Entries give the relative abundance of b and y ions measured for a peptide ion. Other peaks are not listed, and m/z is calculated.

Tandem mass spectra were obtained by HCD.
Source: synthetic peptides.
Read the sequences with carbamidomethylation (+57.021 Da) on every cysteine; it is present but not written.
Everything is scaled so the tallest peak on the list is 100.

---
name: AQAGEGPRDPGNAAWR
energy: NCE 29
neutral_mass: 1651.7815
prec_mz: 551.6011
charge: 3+
MZ: [175.119,200.103,271.140,432.235,503.272,570.289,598.800,663.321,674.337,691.832,727.350,771.390,791.379]
i: [2,18,3,1,1,4,16,4,1,28,100,9,2]
label: ["y1+","b2+","b3+","y3+","y4+","y10++","y11++","y12++","y6+","y13++","y14++","y7+","y15++"]